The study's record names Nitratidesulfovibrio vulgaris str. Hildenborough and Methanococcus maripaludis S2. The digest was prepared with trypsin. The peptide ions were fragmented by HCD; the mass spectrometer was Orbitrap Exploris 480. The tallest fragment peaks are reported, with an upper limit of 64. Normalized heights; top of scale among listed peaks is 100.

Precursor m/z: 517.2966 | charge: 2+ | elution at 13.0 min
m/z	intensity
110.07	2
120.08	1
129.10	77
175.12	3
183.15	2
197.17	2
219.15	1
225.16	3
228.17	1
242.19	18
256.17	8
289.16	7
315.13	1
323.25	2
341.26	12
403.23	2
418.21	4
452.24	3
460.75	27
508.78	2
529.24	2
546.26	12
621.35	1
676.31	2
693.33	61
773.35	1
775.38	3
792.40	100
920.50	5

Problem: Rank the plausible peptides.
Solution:
1. LKVFQENR (0.99)

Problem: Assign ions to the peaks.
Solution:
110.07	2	unassigned
120.08	1	immonium F
129.10	77	unassigned
175.12	3	y1
183.15	2	unassigned
197.17	2	unassigned
219.15	1	unassigned
225.16	3	b2-17
228.17	1	internal KV
242.19	18	b2
256.17	8	unassigned
289.16	7	y2
315.13	1	unassigned
323.25	2	b3-18
341.26	12	b3
403.23	2	unassigned
418.21	4	y3
452.24	3	y7-17(2+)
460.75	27	y7(2+)
508.78	2	p-17(2+)
529.24	2	y4-17
546.26	12	y4
621.35	1	unassigned
676.31	2	y5-17
693.33	61	y5
773.35	1	unassigned
775.38	3	y6-17
792.40	100	y6
920.50	5	y7

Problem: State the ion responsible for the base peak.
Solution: The ion y6 gives the peak at m/z 792.40; it corresponds to the last 6 residues (VFQENR), charge 1+.

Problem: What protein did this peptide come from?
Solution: Type I secretion outer membrane protein, TolC family (DVU_1013, Q72DB6, Nitratidesulfovibrio vulgaris), residues 52 to 59.

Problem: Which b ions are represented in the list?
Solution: b2 and b3.